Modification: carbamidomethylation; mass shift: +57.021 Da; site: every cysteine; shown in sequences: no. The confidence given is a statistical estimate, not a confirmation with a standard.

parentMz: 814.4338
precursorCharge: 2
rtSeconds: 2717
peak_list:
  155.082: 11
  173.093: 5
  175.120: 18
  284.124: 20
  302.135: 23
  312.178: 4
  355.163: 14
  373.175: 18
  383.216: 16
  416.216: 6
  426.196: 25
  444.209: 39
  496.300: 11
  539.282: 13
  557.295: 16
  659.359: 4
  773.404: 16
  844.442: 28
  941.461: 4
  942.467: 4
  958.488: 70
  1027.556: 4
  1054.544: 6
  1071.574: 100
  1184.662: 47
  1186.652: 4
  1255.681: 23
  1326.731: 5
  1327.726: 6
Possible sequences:
#1 ATEAAILNANYIAHR, probability 0.99
Calculated monoisotopic mass: 1626.8478 Da
Mass error: +3.2 ppm
Explained intensity: 99%
Bond coverage: 13 of 14
From protein: Glycine dehydrogenase (decarboxylating) (gcvP, P62920)
Protein positions: 752-766
Neutral mass: 1626.853 Da
Order taken from the database: A1-T2
Ions assigned: b2-H2O 155.082, b2 173.093, y1 175.120, b3-H2O 284.124, b3 302.135, y2 312.178, b4-H2O 355.163, b4 373.175, y3 383.216, a5 416.216, b5-H2O 426.196, b5 444.209, y4 496.300, b6-H2O 539.282, b6 557.295, y5 659.359, y6 773.404, y7 844.442, y8-NH3 941.461, y8-NH3 M+1 942.467, y8 958.488, y9-NH3 1054.544, y9 1071.574, y10 1184.662, y11 1255.681, y12 1326.731, y12 M+1 1327.726

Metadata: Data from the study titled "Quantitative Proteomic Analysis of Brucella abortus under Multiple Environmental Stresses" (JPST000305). Species sampled: Brucella abortus. Experimental condition: strain: 104-M; material: cells. The protease used was trypsin. Data acquired on Q Exactive.